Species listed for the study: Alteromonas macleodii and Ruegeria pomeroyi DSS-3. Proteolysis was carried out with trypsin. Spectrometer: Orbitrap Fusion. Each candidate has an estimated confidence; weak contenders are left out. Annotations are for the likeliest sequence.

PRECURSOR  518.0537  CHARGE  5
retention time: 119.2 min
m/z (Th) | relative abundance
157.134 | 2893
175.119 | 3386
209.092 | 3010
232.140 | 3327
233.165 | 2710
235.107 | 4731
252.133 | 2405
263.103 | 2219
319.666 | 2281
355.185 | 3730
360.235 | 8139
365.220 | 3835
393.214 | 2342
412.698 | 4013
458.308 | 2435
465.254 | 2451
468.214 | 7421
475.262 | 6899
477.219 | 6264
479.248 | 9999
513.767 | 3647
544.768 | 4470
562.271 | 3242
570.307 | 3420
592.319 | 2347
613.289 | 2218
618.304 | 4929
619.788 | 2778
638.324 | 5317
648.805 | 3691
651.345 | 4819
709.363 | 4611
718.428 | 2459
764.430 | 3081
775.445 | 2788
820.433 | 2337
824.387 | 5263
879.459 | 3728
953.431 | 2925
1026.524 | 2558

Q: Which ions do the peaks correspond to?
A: y1 +R (175.12), y2 +G (232.14), y3 +K (360.24), y4 +D (475.26), y5 +Y (638.32), y5 2+ (319.67), y6 +A (709.36), y6 2+ (355.19), y7 +D (824.39), y7 2+ (412.70), y8 +E (953.43), y8 2+ (477.22), y10 2+ +GL (562.27), y11 2+ +D (619.79), b6 (592.32), b8 +ID (820.43), b9 2+ +H (479.25), b10 2+ +M (544.77), b11 2+ +F (618.30), y8-H2O 2+ (468.21), int(AY) (235.11)

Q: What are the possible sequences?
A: IGHGQVIDHMFLDGLEDAYDKGR
Probability correct: 99%

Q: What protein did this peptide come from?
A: Acetyl-CoA C-acetyltransferase (SPO3408, Q5LN04, Ruegeria pomeroyi), residues 132 to 154.

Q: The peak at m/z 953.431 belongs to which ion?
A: The peak at m/z 953.431 is assigned to y8, which represents the last 8 residues (EDAYDKGR), charge 1+.